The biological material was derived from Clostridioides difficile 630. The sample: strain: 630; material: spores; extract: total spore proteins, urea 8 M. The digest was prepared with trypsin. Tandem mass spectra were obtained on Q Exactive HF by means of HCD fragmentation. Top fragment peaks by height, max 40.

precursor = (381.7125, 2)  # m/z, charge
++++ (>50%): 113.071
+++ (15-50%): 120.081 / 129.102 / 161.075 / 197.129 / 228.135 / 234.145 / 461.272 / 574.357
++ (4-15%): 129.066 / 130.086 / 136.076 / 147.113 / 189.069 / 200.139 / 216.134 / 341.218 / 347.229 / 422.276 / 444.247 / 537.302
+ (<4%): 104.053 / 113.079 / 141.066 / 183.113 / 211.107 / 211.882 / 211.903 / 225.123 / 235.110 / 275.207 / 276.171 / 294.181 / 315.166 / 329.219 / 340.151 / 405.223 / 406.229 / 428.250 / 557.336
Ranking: {"GMINLSK": "very high"}
Modified residues: none
Chemical formula: C32H59N9O10S
Monoisotopic mass: 761.4106 Da
Intensity explained: 59%
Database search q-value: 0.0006
Interpreted peaks:
147.113: y1
234.145: y2
347.229: y3
461.272: y4
574.357: y5
189.069: b2
129.102: y1-18
130.086: y1-17
216.134: y2-18
329.219: y3-18
444.247: y4-17
557.336: y5-17
161.075: a2
200.139: int IN-28
228.135: int IN
315.166: int NLS
341.218: int INL
428.250: int INLS
104.053: M immonium